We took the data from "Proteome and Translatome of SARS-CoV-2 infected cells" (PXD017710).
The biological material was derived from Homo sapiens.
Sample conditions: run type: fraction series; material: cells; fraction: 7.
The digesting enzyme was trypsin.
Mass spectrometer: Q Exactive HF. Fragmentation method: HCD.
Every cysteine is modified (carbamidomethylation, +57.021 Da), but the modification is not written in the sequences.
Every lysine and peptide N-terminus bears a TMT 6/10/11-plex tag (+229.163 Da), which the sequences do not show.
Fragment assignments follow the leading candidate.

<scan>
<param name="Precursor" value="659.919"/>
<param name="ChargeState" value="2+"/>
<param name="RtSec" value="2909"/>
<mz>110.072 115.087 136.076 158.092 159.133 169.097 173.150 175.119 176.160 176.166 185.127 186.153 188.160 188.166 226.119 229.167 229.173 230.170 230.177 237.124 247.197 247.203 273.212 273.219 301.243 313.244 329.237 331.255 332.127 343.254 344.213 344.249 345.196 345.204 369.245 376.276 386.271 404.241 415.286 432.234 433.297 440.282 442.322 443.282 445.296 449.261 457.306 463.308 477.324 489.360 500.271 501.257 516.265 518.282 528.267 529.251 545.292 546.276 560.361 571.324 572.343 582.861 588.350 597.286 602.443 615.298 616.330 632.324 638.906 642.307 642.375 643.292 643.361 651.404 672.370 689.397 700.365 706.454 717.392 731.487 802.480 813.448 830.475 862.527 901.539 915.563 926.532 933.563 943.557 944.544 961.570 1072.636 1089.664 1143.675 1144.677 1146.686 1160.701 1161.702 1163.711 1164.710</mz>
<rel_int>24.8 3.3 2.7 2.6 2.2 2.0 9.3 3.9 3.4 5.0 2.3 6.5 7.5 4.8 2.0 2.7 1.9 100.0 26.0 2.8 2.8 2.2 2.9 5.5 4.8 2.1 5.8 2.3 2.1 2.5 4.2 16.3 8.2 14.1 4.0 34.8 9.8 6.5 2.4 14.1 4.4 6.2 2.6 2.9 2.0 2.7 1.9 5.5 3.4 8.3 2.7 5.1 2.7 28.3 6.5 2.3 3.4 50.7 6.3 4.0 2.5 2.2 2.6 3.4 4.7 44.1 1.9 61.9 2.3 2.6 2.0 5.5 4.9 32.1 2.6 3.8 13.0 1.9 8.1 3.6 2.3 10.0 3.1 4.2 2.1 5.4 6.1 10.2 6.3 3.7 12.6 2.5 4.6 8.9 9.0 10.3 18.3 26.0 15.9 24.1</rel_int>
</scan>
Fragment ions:
ion	m/z
y1	376.276
y2	489.360
y3	602.443
y4	731.487
y5	862.527
y6	933.563
b1	386.271
b2	457.306
b3	588.350
b4	717.392
b5	830.475
b6	943.557
b2-NH3	440.282
b3-NH3	571.324
b4-NH3	700.365
b5-NH3	813.448
b6-NH3	926.532
a4	689.397
a5	802.480
a6	915.563
parent-NH3++	651.404
whole tag	230.170
Proposed sequence: RAMELLK, fairly confident, 90%; else RAMEILK, doubtful, 5%
The sequence fits with Ile and with Leu.
Modified residues: only the fixed ones | Molecular formula: C53[13C]8H109N13[15N]2O14S | Calculated monoisotopic mass: 1317.8208 Da | Bond coverage: 6 of 6 | Order not fixed by the main ion series: none